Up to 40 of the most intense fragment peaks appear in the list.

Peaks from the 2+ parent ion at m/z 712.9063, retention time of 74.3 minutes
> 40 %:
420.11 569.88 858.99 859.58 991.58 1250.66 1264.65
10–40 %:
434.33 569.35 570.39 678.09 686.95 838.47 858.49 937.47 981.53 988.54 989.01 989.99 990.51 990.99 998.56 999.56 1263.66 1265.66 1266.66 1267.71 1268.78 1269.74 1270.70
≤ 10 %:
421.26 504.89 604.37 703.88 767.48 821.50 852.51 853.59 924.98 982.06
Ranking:
* (tmtpro)-EGLYAVVVDR (prob. 0.99)
Chemical formula: C58[13C]7H106N14[15N]2O19 | Error: -1.1 ppm | Bonds covered: 6 of 9 | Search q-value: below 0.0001
Explained peaks: 821.50 (y7), 991.58 (y9), 434.33 (b1), 604.37 (b3), 767.48 (b4), 838.47 (b5), 937.47 (b6), 1250.66 (b9), 703.88 (parent-H2O(2+))

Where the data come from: The specimen is from Streptomyces formicae. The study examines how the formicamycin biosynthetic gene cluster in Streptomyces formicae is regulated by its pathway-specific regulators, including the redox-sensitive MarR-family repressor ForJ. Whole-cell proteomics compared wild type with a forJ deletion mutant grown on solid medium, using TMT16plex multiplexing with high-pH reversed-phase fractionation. Conditions of this sample: material: whole-cell biomass; medium: SFM agar; time: 5 days growth. The digestion used trypsin. How were the spectra acquired? On Orbitrap Eclipse, using CID. The fragment scans are low resolution (about ±0.5 m/z).